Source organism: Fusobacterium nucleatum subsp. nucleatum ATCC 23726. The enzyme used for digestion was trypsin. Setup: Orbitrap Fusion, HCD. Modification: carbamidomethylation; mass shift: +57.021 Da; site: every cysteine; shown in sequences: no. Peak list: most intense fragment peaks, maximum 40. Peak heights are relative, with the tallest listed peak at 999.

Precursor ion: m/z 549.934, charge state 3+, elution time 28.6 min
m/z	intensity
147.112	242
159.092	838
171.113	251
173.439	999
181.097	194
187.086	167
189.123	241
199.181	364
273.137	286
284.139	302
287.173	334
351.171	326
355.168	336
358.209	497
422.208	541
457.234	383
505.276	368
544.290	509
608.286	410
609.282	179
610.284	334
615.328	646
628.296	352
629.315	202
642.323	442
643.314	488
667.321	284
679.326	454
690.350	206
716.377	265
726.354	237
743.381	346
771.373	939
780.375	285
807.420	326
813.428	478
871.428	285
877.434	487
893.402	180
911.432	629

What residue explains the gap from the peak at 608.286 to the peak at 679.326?
The interval measures 71.040 and matches alanine (A), residue mass 71.037.

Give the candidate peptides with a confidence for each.
NWRWQPTAWAGM[Oxidation]K - very high, 99%

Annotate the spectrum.
147.11 y1, 159.09 Imm-W, 273.14 a2, 287.17 y3-CH4SO, 351.17 y3, 358.21 y4-CH4SO, 422.21 y4, 457.23 b3, 544.29 y5-CH4SO, 608.29 y5, 615.33 y6-CH4SO, 643.31 b4, 679.33 y6, 716.38 y7-CH4SO, 743.38 a5, 771.37 b5, 780.38 y7, 813.43 y8-CH4SO, 877.43 y8

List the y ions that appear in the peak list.
y1, y3, y4, y5, y6, y7 and y8.

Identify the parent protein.
Major outer membrane protein (HMPREF0397_1003, D5RCR8), residues 353 to 365.

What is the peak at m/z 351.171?
m/z 351.171 is labelled y3, which refers to the last 3 residues (GMK), charge 1+.